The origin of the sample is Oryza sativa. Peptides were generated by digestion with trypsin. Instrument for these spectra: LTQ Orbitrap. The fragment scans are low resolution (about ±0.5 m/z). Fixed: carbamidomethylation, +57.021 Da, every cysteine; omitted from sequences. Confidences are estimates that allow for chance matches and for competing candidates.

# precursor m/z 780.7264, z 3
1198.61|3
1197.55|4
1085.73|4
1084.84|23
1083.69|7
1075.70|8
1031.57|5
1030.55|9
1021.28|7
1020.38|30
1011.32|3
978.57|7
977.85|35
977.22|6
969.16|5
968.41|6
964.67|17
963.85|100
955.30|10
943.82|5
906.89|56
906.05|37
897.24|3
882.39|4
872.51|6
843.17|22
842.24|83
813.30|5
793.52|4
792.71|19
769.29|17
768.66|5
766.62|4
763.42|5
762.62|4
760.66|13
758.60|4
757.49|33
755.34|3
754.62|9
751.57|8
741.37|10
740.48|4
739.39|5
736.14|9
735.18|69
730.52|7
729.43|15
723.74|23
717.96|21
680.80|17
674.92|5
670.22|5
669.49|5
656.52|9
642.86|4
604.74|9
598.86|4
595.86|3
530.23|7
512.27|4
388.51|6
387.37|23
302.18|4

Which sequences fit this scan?
ATEIDKVDMFQSYRPGDIVR (confidence 99%)

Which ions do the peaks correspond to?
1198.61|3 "unknown"
1197.55|4 "unknown"
1085.73|4 "unknown"
1084.84|23 "y18(2+)"
1083.69|7 "b19(2+)"
1075.70|8 "unknown"
1031.57|5 "unknown"
1030.55|9 "unknown"
1021.28|7 "unknown"
1020.38|30 "y17(2+)"
1011.32|3 "unknown"
978.57|7 "unknown"
977.85|35 "b17(2+)"
977.22|6 "unknown"
969.16|5 "unknown"
968.41|6 "unknown"
964.67|17 "unknown"
963.85|100 "y16(2+)"
955.30|10 "unknown"
943.82|5 "unknown"
906.89|56 "unknown"
906.05|37 "y15(2+)"
897.24|3 "unknown"
882.39|4 "unknown"
872.51|6 "b8"
843.17|22 "unknown"
842.24|83 "y14(2+)"
813.30|5 "unknown"
793.52|4 "unknown"
792.71|19 "y13(2+)"
769.29|17 "unknown"
768.66|5 "unknown"
766.62|4 "unknown"
763.42|5 "unknown"
762.62|4 "unknown"
760.66|13 "unknown"
758.60|4 "b7 M+1"
757.49|33 "b7"
755.34|3 "unknown"
754.62|9 "unknown"
751.57|8 "unknown"
741.37|10 "unknown"
740.48|4 "unknown"
739.39|5 "b7-H2O"
736.14|9 "unknown"
735.18|69 "y12(2+)"
730.52|7 "unknown"
729.43|15 "a7"
723.74|23 "y18(3+)"
717.96|21 "unknown"
680.80|17 "y17(3+)"
674.92|5 "unknown"
670.22|5 "unknown"
669.49|5 "y11(2+)"
656.52|9 "y6"
642.86|4 "unknown"
604.74|9 "y15(3+)"
598.86|4 "unknown"
595.86|3 "y10(2+)"
530.23|7 "b5"
512.27|4 "b5-H2O"
388.51|6 "y3 M+1"
387.37|23 "y3"
302.18|4 "b3"

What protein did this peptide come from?
Os02g0815800 protein (Os02g0815800, Q0DWG8), residues 119 to 138; number of other genes with the same peptide: 1.

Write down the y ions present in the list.
y3, y6, y10, y11, y12, y13, y14, y15, y16, y17 and y18.